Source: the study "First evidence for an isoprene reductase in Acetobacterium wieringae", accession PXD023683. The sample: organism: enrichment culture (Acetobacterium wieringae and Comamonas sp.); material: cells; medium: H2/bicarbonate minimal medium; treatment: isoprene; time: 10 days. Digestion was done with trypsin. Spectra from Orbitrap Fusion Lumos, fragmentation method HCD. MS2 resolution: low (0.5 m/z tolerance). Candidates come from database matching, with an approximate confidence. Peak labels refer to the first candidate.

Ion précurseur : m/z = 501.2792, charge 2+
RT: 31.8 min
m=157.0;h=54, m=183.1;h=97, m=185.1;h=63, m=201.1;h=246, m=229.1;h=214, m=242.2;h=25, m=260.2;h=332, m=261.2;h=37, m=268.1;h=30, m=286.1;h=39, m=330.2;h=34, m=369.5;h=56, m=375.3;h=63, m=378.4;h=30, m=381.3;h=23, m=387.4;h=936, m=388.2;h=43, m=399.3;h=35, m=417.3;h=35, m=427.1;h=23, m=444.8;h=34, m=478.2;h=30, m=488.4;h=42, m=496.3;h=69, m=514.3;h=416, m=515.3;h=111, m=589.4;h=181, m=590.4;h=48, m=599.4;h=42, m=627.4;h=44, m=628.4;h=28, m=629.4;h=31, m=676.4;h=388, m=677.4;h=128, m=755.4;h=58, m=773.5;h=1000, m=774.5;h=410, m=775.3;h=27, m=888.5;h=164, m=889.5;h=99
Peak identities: y7 773.5, y7^2 387.4, b5 514.3, y7+i 774.5, y6 676.4, y2 260.2, a2 201.1, b2 229.1, y5 589.4, y8 888.5, y6+i 677.4, b5+i 515.3, y8+i 889.5, b5-H2O 496.3, y3 375.3, y7-H2O 755.4, y5+i 590.4, b6 627.4, y4 488.4, a6 599.4, y8^2 444.8, y2-H2O 242.2
Peptide call: IDPSTLDLK
Match confidence: 99%
PTMs: none | Error: -0.2 ppm | Share of listed intensity explained: 88% | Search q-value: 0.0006 | Order not shown by the fragments: L8-K9